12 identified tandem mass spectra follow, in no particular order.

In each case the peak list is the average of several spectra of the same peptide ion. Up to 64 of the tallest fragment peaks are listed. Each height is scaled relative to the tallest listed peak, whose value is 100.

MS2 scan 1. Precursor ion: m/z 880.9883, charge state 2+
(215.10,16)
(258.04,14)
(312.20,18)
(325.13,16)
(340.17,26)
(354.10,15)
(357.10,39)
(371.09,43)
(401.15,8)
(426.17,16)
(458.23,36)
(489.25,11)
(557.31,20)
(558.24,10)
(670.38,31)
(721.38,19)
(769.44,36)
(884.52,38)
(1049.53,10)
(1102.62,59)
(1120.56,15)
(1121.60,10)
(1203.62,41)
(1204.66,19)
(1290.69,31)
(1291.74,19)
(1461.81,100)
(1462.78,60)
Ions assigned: 1461.81 y14+ | 1462.78 y14+ isotope | 1102.62 y10+ | 1203.62 y11+ | 357.10 b3+ | 884.52 y8+ | 458.23 y4+ | 769.44 y7+ | 1290.69 y12+ | 670.38 y6+ | 557.31 y5+ | 1291.74 y12+ isotope | 1204.66 y11+ isotope | 558.24 b5+
Best hit: WIGNSTFADVLVVLAR (confidence 99%)
Backbone bonds with an ion: 10 of 15

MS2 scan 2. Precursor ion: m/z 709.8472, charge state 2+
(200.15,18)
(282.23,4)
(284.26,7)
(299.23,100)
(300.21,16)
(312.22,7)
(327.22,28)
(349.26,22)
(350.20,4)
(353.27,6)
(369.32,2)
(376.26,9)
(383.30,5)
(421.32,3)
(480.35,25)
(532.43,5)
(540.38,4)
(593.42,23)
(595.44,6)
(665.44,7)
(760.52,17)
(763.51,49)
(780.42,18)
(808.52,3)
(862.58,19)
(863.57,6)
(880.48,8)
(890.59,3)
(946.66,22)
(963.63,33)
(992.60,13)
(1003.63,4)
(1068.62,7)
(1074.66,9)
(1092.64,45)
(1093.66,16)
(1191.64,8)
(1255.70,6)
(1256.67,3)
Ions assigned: 299.23 a2+ | 763.51 y7+ | 1092.64 y10+ | 963.63 y9+ | 327.22 b2+ | 480.35 y4+ | 593.42 y5+ | 349.26 y3+ | 946.66 y9-NH3+ | 862.58 y8+ | 1093.66 y10+ isotope | 1074.66 y10-H2O+ | 1255.70 y11+ | 863.57 y8+ isotope | 540.38 b4-NH3+ | 350.20 y3+ isotope | 1256.67 y11+ isotope | 808.52 b7-H2O+
Best hit: YYETVVALMSDK (confidence 99%)
Backbone bonds with an ion: 8 of 11

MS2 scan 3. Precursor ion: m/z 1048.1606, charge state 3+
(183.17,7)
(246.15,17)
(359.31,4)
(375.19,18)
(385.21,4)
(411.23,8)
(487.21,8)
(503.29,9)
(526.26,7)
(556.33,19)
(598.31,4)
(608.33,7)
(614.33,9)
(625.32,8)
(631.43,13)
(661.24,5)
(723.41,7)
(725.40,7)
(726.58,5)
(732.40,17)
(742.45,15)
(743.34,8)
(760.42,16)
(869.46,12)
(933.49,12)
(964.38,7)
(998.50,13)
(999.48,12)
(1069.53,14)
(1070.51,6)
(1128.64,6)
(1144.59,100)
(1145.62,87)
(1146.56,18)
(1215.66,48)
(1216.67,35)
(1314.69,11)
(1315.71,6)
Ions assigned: 1144.59 y10+ | 1145.62 y10+ isotope | 1215.66 y11+ | 1216.67 y11+ isotope | 375.19 y3+ | 732.40 y6+ | 246.15 y2+ | 760.42 b7+ | 742.45 b7-H2O+ | 631.43 b6+ or y5+ | 933.49 y8+ | 1314.69 y12+ | 503.29 y4+ | 614.33 y5-NH3+ | 743.34 b7-H2O+ isotope | 964.38 b18++ | 608.33 y11++ | 1315.71 y12+ isotope
Best hit: VSSFPLEPSQAQNNEEAVAPNNSTQQEAR (confidence 90%)
Backbone bonds with an ion: 9 of 28

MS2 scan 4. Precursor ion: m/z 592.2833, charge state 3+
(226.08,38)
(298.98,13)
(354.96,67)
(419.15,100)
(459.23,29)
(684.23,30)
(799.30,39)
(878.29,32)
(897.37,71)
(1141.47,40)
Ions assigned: 419.15 y5+ | 897.37 y9+ | 1141.47 y11+ | 878.29 b7+ | 684.23 y7+
Best hit: YKQDVDEVNQHTGGGK (confidence 90%)
Backbone bonds with an ion: 4 of 15

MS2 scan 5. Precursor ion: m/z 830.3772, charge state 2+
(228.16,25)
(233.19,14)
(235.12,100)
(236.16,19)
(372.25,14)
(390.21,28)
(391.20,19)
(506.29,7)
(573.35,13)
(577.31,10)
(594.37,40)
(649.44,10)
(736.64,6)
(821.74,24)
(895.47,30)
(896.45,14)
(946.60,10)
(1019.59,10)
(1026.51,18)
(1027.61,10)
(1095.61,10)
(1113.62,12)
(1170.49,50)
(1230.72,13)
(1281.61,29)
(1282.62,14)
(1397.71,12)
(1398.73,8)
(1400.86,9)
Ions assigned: 235.12 a2+ | 1170.49 y11+ | 594.37 y6+ | 895.47 y8+ | 1281.61 y12-NH3+ | 390.21 y4+ | 821.74 parent-H2O++ | 1026.51 y9+ | 372.25 y4-H2O+ | 1282.62 y12-NH3+ isotope | 896.45 y8+ isotope | 1113.62 y10+ | 1397.71 y13+ | 1027.61 y9+ isotope | 1095.61 a10+ or y10-H2O+ | 577.31 y6-NH3+ | 1398.73 y13+ isotope
Best hit: VYVQGSMWDGFAN[Deamidated]GK (confidence 99%)
Backbone bonds with an ion: 7 of 14

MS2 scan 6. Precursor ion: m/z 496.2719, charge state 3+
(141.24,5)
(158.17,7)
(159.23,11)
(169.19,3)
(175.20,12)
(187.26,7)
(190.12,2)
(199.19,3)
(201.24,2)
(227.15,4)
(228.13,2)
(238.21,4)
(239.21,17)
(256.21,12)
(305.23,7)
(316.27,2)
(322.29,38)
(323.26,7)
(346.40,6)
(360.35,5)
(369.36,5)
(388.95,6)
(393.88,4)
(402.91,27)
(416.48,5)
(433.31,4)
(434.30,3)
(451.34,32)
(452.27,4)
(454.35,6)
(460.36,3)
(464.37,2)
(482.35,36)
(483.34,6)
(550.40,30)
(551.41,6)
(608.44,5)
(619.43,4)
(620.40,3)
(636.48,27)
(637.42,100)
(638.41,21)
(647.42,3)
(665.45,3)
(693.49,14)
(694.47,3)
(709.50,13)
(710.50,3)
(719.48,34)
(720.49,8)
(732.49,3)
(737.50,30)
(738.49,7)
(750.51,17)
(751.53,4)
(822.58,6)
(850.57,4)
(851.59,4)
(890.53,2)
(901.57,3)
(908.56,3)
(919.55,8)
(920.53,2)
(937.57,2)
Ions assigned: 637.42 y5+ | 322.29 y2+ | 482.35 b4+ | 719.48 b7-H2O+ | 451.34 y3+ | 737.50 b7+ | 550.40 y4+ | 636.48 b6+ | 638.41 y5+ isotope | 239.21 b2-NH3+ | 750.51 y6+ | 709.50 a7+ | 256.21 b2+ | 175.20 y1+ | 720.49 b7-H2O+ isotope | 919.55 b9-H2O+ | 305.23 y2-NH3+ | 738.49 b7+ isotope | 158.17 y1-NH3+ | 483.34 b4+ isotope | 369.36 b7++ | 751.53 y6+ isotope | 850.57 b8+ | 452.27 y3+ isotope | 238.21 b2-H2O+ | 433.31 y3-H2O+ | 732.49 y6-H2O+ | 908.56 y8+ | 937.57 b9+ | 890.53 y8-H2O+ | 464.37 b4-H2O+
Best hit: VRPEPGTLSVEFR (confidence 99%)
Backbone bonds with an ion: 10 of 12

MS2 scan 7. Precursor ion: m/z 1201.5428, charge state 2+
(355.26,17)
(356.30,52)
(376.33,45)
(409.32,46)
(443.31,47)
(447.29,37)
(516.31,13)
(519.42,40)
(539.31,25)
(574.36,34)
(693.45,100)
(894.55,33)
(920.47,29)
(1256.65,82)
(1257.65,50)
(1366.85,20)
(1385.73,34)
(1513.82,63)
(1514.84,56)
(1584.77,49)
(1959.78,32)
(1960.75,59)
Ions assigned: 693.45 y6+ | 1256.65 y11+ | 1513.82 y13+ | 1514.84 y13+ isotope | 356.30 b3+ | 1257.65 y11+ isotope | 1584.77 y14+ | 443.31 b4+ | 409.32 y3+ | 1959.78 y17+ | 1366.85 y12-H2O+
Best hit: VQQSPDYAEQTDFEAGVQDFK (confidence 90%)
Backbone bonds with an ion: 7 of 20

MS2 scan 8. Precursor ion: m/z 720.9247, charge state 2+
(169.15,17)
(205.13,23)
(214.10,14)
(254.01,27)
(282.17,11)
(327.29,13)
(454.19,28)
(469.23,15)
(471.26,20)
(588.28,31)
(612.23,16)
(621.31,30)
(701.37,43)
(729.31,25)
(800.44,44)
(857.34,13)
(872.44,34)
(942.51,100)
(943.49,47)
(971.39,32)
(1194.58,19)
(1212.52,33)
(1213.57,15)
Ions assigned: 942.51 y10+ | 943.49 y10+ isotope | 800.44 y8+ | 701.37 y7+ | 588.28 y6+ | 621.31 y13++ | 254.01 b3-H2O+ | 471.26 a5+
Best hit: VTANLAAVIAEAGIK (confidence 90%)
Backbone bonds with an ion: 5 of 14

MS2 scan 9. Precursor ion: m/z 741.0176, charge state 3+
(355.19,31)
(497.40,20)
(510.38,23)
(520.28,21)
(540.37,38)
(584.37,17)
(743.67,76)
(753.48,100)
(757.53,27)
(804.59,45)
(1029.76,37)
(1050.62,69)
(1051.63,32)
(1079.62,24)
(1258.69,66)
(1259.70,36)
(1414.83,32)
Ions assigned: 743.67 y13++ | 1050.62 y8+ | 1258.69 y10+ | 804.59 y6+ | 1029.76 y18++ | 1259.70 y10+ isotope | 1051.63 y8+ isotope | 1414.83 y12+ | 520.28 y4-H2O+
Best hit: YENEEAAGVAHFVEHMLFK (confidence 90%)
Backbone bonds with an ion: 6 of 18

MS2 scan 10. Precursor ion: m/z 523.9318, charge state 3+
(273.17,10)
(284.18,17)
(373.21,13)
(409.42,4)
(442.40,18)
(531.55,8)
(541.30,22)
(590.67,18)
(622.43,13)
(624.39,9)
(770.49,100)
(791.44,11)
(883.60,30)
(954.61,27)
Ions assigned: 770.49 y8+ | 883.60 y9+ | 954.61 y10+ | 442.40 y9++ | 590.67 y12-H2O++ or y12-NH3++ | 373.21 b2+ | 273.17 y3-H2O+
Best hit: WWNEALHGLATSGK (confidence 90%)
Backbone bonds with an ion: 4 of 13

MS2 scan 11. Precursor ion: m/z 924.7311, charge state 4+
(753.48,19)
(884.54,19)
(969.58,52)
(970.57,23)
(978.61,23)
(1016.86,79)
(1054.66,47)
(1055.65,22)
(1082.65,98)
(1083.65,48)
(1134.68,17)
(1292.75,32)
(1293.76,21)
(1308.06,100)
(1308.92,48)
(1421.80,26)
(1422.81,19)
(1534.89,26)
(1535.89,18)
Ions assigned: 1308.06 y25++ | 1082.65 b10+ | 1016.86 y20++ | 969.58 b9+ | 1083.65 b10+ isotope | 1054.66 a10+ | 1292.75 y13+ | 1421.80 y14+ | 1534.89 y15+ | 978.61 y9+ | 970.57 b9+ isotope | 1293.76 y13+ isotope | 1535.89 y15+ isotope | 1134.68 y11+
Best hit: VVSDRNPSNLPWGELGIDLVIEGTGVFVDREGAGK (confidence 90%)
Backbone bonds with an ion: 8 of 34

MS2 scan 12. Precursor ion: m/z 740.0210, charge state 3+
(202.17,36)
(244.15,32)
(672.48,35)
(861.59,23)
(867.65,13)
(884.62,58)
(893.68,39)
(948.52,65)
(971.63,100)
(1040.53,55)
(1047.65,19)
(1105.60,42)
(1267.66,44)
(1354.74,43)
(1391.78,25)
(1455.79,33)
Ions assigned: 971.63 y18++ | 948.52 y8+ | 884.62 y16-H2O++ | 1267.66 y11+ | 1354.74 y12+ | 893.68 y16++ | 672.48 y6+ | 1455.79 y13+ | 1047.65 y9+
Best hit: YIGVSNETSYGVM[Oxidation]EFVHAAK (confidence 90%)
Backbone bonds with an ion: 8 of 19

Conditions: Sample origin: Zea mays. Fragmentation by HCD. Fragment m/z values are accurate only to about 0.5.